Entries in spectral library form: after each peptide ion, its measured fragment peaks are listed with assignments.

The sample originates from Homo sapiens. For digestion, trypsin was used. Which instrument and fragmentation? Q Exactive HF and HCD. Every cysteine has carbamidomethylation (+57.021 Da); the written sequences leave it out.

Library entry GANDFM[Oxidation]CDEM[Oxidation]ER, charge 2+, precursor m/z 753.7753
120.082:0.105 = immonium F;
129.067:0.085 = b2;
129.103:0.062;
145.440:0.073;
145.483:0.058;
145.493:0.051;
145.541:0.090;
175.119:0.119 = y1;
202.083:0.059 = internal ND-28;
214.087:0.091;
230.079:0.284 = internal ND;
235.109:0.057;
243.110:0.088 = b3;
304.162:0.090 = y2;
358.138:0.249 = b4;
413.990:0.103;
460.186:0.222;
516.245:0.108 = y4-64;
540.779:0.083;
543.216:0.104;
580.240:0.290 = y4;
581.952:0.287;
631.272:0.118 = y5-64;
695.268:0.400 = y5;
791.303:0.442 = y6-64;
855.302:1.000 = y6;
874.336:0.290;
938.340:0.763 = y7-64;
1002.333:0.500 = y7;
1021.415:0.103;
1085.409:0.305 = y8-64;
1149.400:0.102 = y8;
1200.429:0.235 = y9-64;
1264.409:0.112 = y9
Estimated probability: 0.99